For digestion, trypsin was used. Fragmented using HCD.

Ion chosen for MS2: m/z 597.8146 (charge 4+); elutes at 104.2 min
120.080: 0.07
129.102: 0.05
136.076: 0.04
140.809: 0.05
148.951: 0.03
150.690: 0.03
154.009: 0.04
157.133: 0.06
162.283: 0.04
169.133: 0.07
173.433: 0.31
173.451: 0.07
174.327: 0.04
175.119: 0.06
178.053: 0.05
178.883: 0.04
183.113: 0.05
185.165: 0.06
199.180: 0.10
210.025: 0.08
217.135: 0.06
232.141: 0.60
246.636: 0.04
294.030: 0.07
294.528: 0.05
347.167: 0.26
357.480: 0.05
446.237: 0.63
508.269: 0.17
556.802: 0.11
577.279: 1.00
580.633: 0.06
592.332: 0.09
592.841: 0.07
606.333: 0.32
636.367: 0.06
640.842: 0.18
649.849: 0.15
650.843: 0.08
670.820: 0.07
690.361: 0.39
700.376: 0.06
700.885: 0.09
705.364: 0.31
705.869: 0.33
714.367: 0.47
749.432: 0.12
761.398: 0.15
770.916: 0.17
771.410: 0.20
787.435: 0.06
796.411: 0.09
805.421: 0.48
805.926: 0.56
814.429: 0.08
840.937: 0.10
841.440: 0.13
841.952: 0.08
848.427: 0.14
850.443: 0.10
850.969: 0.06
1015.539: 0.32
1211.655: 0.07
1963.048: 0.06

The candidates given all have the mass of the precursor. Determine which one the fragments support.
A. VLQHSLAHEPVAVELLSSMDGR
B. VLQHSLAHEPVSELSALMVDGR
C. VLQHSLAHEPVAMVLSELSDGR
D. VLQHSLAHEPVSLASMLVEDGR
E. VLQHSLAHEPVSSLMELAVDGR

Selected: B, VLQHSLAHEPVSELSALMVDGR. Matched ions (b and y): 9 for A, 18 for B, 9 for C, 10 for D and 11 for E.

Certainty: firm
Labelled peaks: [(175.12, "y1+"), (185.17, "a2+"), (232.14, "y2+"), (347.17, "y3+"), (446.24, "y4+"), (508.27, "b9++"), (556.80, "b10++"), (577.28, "y5+"), (606.33, "b11++"), (640.84, "b12-H2O++"), (649.85, "b12++"), (690.36, "y6+"), (705.36, "b13-H2O++"), (705.87, "b13-H2O++ iso1"), (714.37, "b13++"), (749.43, "b7+"), (761.40, "y7+"), (770.92, "b14++"), (805.42, "b15-H2O++"), (805.93, "b15-H2O++ iso1"), (814.43, "b15++"), (840.94, "b16-H2O++"), (841.44, "b16-NH3++"), (848.43, "y8+"), (1015.54, "b9+"), (1211.66, "b11+")]